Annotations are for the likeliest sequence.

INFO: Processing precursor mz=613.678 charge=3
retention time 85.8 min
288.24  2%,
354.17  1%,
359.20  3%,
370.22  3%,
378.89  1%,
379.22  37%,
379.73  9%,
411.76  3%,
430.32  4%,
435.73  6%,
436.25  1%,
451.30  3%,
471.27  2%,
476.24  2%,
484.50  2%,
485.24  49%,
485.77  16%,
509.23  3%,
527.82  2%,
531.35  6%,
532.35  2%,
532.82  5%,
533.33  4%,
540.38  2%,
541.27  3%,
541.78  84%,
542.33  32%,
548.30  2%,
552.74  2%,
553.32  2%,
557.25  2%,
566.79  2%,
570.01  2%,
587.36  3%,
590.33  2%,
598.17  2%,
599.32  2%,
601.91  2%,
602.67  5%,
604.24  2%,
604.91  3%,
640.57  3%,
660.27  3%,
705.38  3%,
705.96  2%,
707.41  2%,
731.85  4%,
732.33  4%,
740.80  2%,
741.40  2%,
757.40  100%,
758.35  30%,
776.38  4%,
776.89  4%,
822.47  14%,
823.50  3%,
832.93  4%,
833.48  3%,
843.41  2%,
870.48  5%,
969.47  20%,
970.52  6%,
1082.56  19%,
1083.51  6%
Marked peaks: {"359.20": "y3", "379.22": "y7^2+", "430.32": "y4", "435.73": "y8^2+", "485.24": "b6^2+", "509.23": "y9^2+", "531.35": "y5", "532.35": "y5 M+1", "532.82": "b7-H2O^2+", "541.78": "b7^2+", "660.27": "y6", "705.38": "b10^2+", "707.41": "b4", "731.85": "b11-H2O^2+", "757.40": "y7", "758.35": "y7 M+1", "776.38": "b12^2+", "822.47": "b5", "823.50": "b5 M+1", "832.93": "b13^2+", "870.48": "y8", "969.47": "b6", "970.52": "b6 M+1", "1082.56": "b7", "1083.51": "b7 M+1"}
Leading candidate: (tmtpro)-TSTLDFLPETAAIR
Estimated confidence: 0.99
Molecular formula: C76[13C]7H136N18[15N]2O26
Calculated mass: 1838.0110 Da
Explained intensity: 75%
Cleavages seen: 10 of 13
Residues whose order the peaks leave open: T1-L4

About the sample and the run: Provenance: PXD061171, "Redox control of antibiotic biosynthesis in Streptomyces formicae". Derived from Streptomyces formicae. Protease for the digest: trypsin. Acquired on Orbitrap Eclipse with CID. Low-resolution MS/MS; allow 0.5 m/z on fragment masses.